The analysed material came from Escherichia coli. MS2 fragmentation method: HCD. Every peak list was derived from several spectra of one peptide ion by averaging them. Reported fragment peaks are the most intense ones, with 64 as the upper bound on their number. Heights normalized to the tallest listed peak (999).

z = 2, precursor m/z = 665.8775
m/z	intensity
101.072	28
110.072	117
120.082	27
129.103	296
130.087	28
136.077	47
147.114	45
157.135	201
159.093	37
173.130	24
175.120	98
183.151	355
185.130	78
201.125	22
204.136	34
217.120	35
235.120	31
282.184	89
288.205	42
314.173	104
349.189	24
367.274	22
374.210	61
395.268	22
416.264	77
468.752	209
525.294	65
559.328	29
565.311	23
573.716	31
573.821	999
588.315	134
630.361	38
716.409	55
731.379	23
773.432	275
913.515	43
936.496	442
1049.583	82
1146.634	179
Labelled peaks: 175.12 = y1 +R, 288.21 = y2 +I, 416.26 = y3 +Q, 588.32 = y5 +GD, 716.41 = y6 +K, 773.43 = y7 +G, 936.50 = y8 +Y, 468.75 = y8²⁺, 1049.58 = y9 +I, 525.29 = y9²⁺, 1146.63 = y10 +P, 573.82 = y10²⁺, 630.36 = y11²⁺ +L, 185.13 = b2 +AL, 282.18 = b3 +P, 395.27 = b4 +I, 565.31 = y10-NH3²⁺, 157.14 = a2, 367.27 = a4, 349.19 = internal YGK, 374.21 = internal PIY, 559.33 = internal PIYGK, 101.07 = imm(Q), 136.08 = imm(Y)
Leading candidate: ALPIYGKGDQIR
Probability correct: 99%
Not ruled out: none
Molecular formula: C60H99N17O17
Calculated mass: 1329.7405 Da
Bonds covered: 10 of 11
Organism: Escherichia coli